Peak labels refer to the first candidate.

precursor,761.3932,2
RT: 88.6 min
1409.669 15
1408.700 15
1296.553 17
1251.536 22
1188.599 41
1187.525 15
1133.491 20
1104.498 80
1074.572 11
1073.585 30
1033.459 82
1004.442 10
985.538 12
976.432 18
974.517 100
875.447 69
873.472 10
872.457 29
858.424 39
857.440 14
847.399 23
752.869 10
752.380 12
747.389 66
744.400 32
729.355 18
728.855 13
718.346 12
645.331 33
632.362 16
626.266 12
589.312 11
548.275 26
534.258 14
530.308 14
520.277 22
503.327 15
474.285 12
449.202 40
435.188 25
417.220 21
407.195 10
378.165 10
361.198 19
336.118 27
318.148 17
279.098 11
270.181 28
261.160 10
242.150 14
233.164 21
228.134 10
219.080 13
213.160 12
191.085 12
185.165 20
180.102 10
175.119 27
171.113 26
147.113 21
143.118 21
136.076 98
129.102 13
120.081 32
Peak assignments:
mz,ion
129.102,y1-H2O
136.076,immonium Y
143.118,a2
147.113,y1
171.113,b2
185.165,int. LV-CO
213.160,int. LV
228.134,int. VQ
270.181,int. GLV
279.098,int. YD
336.118,int. GYD
378.165,int. YDV
435.188,int. GYDV
449.202,b4
520.277,a5
548.275,b5
632.362,y6
747.389,y7
857.440,y8-H2O
858.424,y8-NH3
875.447,y8
974.517,y9
1073.585,y10
1408.700,y13
Rank 1: IGYDVVQN[Deamidated]ESGLVK
Confidence: 0.99
Molecular formula: C67H108N16O24
Explained intensity: 48%
Cleavages seen: 8 of 13
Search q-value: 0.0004

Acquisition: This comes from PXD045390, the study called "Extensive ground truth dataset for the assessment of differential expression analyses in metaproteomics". Protease used: trypsin. Tandem mass spectra were obtained on Orbitrap Exploris 480 by means of HCD fragmentation.